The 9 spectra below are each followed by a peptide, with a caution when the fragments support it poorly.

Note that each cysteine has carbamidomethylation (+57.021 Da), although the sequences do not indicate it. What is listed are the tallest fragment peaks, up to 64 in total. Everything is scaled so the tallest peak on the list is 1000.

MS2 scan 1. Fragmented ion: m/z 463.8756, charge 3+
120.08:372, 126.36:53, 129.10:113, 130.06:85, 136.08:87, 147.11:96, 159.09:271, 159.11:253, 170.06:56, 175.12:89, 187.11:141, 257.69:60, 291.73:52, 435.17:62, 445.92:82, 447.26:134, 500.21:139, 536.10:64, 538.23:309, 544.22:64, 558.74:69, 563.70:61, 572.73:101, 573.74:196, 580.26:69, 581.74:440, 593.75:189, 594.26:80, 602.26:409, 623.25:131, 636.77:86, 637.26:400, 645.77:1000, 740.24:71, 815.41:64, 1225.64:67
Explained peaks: no ion series assigned
Possible peptides: unknown

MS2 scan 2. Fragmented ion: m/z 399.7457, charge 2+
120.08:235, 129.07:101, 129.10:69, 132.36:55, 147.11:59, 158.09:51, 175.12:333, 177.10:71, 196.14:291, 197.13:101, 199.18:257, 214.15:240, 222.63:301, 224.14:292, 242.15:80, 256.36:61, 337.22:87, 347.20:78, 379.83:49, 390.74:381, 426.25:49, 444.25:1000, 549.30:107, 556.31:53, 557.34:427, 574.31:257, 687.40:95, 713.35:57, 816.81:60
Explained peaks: no ion series assigned
Possible peptides: unknown

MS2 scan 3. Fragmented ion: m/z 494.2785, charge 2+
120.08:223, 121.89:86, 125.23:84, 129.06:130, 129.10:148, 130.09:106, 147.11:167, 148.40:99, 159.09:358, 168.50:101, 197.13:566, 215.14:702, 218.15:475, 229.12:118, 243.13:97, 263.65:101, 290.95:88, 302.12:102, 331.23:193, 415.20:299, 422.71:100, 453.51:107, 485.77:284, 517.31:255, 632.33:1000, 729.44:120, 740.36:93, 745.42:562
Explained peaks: 129.10 y1-H2O | 130.09 y1-NH3 | 147.11 y1 | 159.09 W immonium | 215.14 a2 | 218.15 y2 | 243.13 b2 | 331.23 y3 | 415.20 int(IDW) | 517.31 y4 | 632.33 y5 | 745.42 y6
Possible peptides:
- EIIDWLAK - 0.99
Residues the ladder does not order: E1-I2

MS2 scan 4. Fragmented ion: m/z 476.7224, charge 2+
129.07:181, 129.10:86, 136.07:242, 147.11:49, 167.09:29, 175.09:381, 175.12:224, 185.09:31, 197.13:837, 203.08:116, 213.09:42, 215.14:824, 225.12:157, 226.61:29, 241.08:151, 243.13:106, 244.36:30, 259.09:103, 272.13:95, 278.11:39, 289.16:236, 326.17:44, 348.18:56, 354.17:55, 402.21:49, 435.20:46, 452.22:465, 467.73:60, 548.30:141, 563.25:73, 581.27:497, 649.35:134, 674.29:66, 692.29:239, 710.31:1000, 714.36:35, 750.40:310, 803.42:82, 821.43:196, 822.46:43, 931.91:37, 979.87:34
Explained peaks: 136.07 Y immonium | 175.12 y1 | 215.14 a2 | 225.12 b2-H2O | 241.08 int(EE-H2O) | 243.13 b2 | 259.09 int(EE) | 272.13 y2-NH3 | 278.11 int(YN) | 289.16 y2 | 354.17 b3-H2O | 435.20 y3-NH3 | 452.22 y3 | 563.25 y4-H2O | 581.27 y4 | 692.29 y5-H2O | 710.31 y5
Possible peptides:
- EIEEYNR - 0.95
Residues the ladder does not order: E1-I2

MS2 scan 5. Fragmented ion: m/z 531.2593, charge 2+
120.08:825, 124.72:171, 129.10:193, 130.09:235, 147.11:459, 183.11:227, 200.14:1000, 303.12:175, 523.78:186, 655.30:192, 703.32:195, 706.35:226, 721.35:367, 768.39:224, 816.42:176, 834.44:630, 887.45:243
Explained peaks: no ion series assigned
Possible peptides: no reliable match

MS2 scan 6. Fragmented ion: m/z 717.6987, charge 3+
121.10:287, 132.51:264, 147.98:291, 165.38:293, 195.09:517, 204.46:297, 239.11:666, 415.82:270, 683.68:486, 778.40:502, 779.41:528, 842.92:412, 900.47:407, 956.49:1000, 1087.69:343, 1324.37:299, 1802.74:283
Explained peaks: no ion series assigned
Possible peptides: no peptide assigned

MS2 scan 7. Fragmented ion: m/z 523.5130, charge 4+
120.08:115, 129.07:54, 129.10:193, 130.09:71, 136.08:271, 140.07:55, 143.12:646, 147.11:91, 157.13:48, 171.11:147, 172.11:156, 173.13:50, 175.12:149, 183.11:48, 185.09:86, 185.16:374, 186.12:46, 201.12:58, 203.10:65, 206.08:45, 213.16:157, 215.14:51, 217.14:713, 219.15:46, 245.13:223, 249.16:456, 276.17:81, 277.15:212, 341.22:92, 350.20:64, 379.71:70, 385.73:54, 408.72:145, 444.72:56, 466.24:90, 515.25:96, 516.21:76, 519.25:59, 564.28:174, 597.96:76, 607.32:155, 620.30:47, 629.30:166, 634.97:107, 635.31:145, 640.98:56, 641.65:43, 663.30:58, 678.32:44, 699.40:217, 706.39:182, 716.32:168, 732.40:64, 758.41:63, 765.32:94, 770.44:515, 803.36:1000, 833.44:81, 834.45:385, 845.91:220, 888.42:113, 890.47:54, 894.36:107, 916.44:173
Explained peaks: no ion series assigned
Possible peptides: no peptide assigned

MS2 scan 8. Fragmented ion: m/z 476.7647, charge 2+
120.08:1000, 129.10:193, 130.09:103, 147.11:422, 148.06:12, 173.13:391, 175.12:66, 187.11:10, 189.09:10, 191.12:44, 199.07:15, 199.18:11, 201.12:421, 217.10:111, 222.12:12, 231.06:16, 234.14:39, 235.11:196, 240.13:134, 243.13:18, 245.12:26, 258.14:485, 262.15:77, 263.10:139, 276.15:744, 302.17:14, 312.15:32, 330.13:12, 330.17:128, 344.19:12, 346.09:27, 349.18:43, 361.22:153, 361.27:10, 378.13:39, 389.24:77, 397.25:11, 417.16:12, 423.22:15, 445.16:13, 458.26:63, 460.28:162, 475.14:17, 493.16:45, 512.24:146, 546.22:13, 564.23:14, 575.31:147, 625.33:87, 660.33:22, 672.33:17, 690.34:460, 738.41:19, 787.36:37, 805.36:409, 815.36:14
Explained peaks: no ion series assigned
Possible peptides: unassigned

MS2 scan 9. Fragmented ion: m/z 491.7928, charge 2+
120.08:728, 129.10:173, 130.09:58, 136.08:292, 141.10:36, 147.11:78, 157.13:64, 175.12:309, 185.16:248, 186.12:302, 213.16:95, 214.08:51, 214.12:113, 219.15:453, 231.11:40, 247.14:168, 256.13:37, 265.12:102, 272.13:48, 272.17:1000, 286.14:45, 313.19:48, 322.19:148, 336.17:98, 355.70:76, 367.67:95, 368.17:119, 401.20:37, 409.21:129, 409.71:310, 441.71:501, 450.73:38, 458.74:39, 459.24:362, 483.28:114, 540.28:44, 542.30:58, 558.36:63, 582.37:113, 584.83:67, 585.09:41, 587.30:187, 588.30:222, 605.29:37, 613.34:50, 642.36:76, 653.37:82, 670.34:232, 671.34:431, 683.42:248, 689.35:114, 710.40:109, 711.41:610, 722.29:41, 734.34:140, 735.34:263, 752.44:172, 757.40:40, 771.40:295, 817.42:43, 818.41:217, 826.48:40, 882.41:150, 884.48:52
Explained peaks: 175.12 y1 | 186.12 a2 | 214.12 b2 | 272.17 y2 | 313.19 b3 | 483.28 precursor-NH3 2+ | 540.28 y4-NH3 | 582.37 b5 | 653.37 y5-NH3 | 683.42 a6 | 711.41 b6 | 752.44 y6-NH3
Possible peptides:
- NVVIREPR - 0.65

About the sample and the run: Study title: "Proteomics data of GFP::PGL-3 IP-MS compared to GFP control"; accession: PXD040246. The sample comes from Caenorhabditis elegans. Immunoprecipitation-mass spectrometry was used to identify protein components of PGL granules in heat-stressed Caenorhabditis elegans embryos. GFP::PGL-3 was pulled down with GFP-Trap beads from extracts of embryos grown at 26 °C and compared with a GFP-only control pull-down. The sample: material: embryos; treatment: heat stress (26 °C); extract: GFP-Trap immunoprecipitation. The peptides come from proteins digested with trypsin. Recorded with HCD fragmentation (instrument: Orbitrap Exploris 480).